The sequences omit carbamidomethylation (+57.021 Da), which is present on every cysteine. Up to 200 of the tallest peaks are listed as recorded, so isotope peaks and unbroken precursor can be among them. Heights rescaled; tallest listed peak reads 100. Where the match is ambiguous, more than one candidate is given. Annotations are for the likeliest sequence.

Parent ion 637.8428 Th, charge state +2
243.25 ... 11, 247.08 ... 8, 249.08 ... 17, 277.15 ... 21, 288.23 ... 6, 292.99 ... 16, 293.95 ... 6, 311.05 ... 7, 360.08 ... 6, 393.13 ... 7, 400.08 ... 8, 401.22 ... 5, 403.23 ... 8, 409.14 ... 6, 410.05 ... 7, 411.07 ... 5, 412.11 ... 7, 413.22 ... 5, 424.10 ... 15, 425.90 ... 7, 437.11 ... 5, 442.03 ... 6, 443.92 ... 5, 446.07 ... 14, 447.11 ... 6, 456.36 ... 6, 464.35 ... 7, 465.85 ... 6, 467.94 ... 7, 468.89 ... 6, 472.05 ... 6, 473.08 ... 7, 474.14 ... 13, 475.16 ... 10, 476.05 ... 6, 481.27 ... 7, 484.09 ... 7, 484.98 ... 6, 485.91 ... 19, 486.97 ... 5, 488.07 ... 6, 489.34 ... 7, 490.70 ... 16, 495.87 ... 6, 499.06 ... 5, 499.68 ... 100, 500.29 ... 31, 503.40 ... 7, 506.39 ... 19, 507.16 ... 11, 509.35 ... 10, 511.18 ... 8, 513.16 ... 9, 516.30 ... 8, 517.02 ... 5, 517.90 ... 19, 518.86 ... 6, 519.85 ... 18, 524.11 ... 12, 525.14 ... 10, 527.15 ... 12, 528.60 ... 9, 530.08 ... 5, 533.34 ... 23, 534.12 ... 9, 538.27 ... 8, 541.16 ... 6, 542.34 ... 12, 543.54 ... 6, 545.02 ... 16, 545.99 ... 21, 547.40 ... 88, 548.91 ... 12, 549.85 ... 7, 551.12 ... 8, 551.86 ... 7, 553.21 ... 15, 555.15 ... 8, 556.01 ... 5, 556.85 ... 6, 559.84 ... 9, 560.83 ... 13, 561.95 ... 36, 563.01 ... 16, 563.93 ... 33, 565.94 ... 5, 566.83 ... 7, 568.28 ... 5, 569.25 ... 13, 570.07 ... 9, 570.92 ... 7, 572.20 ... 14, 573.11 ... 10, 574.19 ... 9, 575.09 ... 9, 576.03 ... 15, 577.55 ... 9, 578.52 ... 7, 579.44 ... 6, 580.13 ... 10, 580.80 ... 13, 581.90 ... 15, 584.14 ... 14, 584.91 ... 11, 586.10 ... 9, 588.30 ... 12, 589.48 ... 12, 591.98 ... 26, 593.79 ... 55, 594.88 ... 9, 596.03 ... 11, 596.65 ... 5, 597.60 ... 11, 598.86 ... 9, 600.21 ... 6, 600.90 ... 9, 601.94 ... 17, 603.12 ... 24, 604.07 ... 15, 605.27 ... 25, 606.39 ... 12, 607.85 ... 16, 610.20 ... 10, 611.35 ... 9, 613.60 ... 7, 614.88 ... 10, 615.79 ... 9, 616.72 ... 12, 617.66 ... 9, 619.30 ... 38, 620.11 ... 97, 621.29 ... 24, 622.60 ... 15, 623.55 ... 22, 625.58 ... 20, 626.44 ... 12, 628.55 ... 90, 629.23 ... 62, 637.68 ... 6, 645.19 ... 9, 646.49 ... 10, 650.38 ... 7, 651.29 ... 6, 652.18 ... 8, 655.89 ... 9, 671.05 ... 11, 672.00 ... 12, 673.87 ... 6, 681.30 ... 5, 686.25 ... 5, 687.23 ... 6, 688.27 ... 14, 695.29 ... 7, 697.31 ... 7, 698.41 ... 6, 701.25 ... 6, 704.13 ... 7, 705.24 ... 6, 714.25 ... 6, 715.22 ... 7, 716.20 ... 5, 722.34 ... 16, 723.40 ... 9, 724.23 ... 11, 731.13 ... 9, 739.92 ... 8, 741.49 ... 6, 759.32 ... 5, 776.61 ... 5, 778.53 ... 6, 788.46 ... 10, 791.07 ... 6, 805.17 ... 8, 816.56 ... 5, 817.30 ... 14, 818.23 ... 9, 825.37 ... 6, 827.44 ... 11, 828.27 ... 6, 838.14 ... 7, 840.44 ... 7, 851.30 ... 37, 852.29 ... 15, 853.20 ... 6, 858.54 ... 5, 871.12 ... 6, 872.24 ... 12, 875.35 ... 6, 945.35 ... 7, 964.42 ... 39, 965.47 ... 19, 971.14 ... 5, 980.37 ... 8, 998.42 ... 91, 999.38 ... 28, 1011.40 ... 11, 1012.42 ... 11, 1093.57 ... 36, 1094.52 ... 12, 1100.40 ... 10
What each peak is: 311.05 = y2, 424.10 = y3, 731.13 = y6, 998.42 = y9, 499.68 = y9^2+, 277.15 = b2, 681.30 = b6, 851.30 = b8, 964.42 = b9, 1093.57 = b10, 249.08 = a2, 547.40 = b10^2+ or y10-H2O^2+, 628.55 = parent-H2O^2+, 852.29 = b8 iso1, 965.47 = b9 iso1, 999.38 = y9 iso1, 1094.52 = b10 iso1
Best match: YLPVAHGILEY
Assignment confidence: 0.80
Other contenders: none close
Measured neutral mass: 1273.671 Da

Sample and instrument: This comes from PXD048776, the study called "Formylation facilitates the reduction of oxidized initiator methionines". Taxon: Escherichia coli. Sample details: method: C18 nanoLC, Orbitrap Fusion Lumos, positive mode, DDA CID. The proteins had been digested by trypsin. The fragmentation method was CID. MS2 resolution: low (0.5 m/z tolerance).